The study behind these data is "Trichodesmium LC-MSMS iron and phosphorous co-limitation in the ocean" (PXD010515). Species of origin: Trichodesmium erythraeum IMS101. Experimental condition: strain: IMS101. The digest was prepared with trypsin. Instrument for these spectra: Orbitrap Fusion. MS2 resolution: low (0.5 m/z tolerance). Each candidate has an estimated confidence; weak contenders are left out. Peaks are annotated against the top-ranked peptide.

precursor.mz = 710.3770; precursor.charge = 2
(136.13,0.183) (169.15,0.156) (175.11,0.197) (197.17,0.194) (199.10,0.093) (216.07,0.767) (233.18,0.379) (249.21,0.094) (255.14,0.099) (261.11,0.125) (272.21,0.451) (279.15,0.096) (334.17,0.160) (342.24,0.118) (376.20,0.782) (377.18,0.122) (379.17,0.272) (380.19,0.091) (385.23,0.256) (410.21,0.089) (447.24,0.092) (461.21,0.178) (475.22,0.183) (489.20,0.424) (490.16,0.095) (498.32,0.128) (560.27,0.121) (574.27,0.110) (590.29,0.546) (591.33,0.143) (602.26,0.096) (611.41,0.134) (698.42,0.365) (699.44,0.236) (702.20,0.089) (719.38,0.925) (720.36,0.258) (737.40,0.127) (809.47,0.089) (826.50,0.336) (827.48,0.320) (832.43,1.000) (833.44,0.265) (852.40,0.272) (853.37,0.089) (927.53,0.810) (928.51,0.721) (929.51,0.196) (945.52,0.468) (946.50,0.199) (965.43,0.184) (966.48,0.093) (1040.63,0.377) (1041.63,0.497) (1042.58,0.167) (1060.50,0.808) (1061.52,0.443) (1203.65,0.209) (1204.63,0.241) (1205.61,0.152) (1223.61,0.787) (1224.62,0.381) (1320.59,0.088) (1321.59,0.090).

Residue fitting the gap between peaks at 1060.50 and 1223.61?
The gap is 163.11, which matches tyrosine (Y), residue mass 163.06.

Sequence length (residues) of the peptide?
It has 12 residues.

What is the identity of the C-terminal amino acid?
R = arginine.

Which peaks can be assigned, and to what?
y1 +R = 175.11, y3 +SN = 376.20, y4 +I = 489.20, y5 +T = 590.29, y6 +E = 719.38, y7 +L = 832.43, y8 +L = 945.52, y9 +D = 1060.50, y10 +Y = 1223.61, y11 +P = 1320.59, b2 +VP = 197.17, b4 +YD = 475.22, b3-H2O = 342.24, a2 = 169.15, a4 = 447.24, a5 = 560.27, imm(Y) = 136.13, y3 13C = 377.18, y4 13C = 490.16, y5 13C = 591.33, y6 13C = 720.36, y7 13C = 833.44, y8 13C = 946.50, y9 13C = 1061.52, y10 13C = 1224.62, y11 13C = 1321.59

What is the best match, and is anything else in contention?
VPYDLLETISNR [0.99]

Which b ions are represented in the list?
b2 and b4.

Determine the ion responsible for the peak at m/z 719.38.
You are looking at y6 at m/z 719.38, which corresponds to the last 6 residues (ETISNR), charge 1+.

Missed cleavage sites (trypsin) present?
There are none.